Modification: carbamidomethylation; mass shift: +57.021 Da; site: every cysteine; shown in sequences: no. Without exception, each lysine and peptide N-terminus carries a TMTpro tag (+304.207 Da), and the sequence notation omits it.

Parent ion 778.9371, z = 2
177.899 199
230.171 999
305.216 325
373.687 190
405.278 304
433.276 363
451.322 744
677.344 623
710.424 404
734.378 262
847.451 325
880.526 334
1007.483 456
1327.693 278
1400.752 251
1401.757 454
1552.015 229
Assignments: 451.322 (y1 +K); 710.424 (y3 +CV); 880.526 (y5 +GI); 433.276 (b1 +Q); 677.344 (b3 +ED); 847.451 (b5 +GI); 1007.483 (b6 +C); 405.278 (a1); 305.216 (intact tag)
Proposed peptides:
1. QEDGICVK	0.99
Monoisotopic mass: 1555.8525 Da
Precursor error: +4.6 ppm
Backbone bonds with an ion: 5 of 7
From protein: Protein disulfide isomerase Creld1 (Creld1, Q91XD7)
Position in protein: 338-345
Protein's organism: Mus musculus
Neutral mass: 1555.860 Da
Residues whose order the peaks leave open: E2-D3, G4-I5

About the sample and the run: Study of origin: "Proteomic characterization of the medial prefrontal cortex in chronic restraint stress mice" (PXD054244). Organism: Mus musculus. Experimental condition: material: medial prefrontal cortex. Proteolytic enzyme: trypsin. Source instrument: Orbitrap Fusion Lumos.